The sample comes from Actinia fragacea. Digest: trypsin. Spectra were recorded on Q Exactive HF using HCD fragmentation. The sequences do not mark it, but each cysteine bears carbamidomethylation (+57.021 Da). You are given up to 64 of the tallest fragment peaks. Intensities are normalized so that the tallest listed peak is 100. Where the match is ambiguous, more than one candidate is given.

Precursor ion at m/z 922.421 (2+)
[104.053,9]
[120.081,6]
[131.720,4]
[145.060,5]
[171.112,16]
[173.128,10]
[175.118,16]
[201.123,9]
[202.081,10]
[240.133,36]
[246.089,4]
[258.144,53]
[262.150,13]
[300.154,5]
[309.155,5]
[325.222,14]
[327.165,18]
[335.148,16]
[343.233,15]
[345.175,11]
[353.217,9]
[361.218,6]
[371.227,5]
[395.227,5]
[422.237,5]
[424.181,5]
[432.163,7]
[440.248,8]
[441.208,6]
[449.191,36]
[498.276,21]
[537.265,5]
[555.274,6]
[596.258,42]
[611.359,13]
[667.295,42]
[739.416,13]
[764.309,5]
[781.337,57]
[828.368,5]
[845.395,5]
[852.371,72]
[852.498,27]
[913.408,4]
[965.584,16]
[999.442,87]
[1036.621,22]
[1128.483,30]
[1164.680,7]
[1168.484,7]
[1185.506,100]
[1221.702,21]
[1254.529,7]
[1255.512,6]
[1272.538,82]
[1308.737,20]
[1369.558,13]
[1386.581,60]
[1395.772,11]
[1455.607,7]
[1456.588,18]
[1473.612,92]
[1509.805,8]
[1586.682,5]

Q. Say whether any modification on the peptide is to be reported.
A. No reportable modification.

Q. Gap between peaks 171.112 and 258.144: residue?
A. A difference of 87.032 is observed; it matches serine (S), residue mass 87.032.

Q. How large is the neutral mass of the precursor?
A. 1842.827 Da, i.e. (m/z − 1.00728) × 2.

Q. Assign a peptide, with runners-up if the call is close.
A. IGSLANSGEFSNAFNCR
Confidence: 99%

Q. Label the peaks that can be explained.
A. 120.081 -> F immonium; 171.112 -> b2; 175.118 -> y1; 240.133 -> b3-18; 258.144 -> b3; 335.148 -> y2; 343.233 -> a4; 353.217 -> b4-18; 371.227 -> b4; 432.163 -> y3-17; 449.191 -> y3; 596.258 -> y4; 667.295 -> y5; 764.309 -> y6-17; 781.337 -> y6; 828.368 -> y15-18^2; 913.408 -> parent-18^2; 1455.607 -> y13-18; 1456.588 -> y13-17; 1473.612 -> y13; 1586.682 -> y14

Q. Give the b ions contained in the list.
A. b2, b3 and b4.